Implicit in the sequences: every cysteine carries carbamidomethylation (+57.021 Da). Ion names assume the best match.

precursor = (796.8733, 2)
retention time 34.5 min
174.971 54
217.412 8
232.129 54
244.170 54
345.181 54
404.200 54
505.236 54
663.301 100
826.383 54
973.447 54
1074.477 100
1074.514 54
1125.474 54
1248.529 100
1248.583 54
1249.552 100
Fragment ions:
663.301	y6+
1074.477	y9+
244.170	y2+
345.181	b4+
404.200	y3+
505.236	y4+
826.383	y7+
973.447	y8+
1248.583	y11+
Peptide: SSGLSSTFYSATCPK
Probability: 0.99
Modifications: only the fixed ones
Molecular formula: C68H105N17O25S
Precursor error: +8.3 ppm
Explained intensity: 58%
Cleavages seen: 8 of 14
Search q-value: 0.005

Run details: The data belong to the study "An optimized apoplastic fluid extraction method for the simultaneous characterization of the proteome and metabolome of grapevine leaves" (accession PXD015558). Source species: Vitis vinifera. Experimental condition: material: leaf apoplastic fluid; extract: apoplastic proteins, methanol/ammonium acetate precipitated, in-gel trypsin digest. Enzyme used for proteolysis: trypsin. Source instrument: TripleTOF 6600.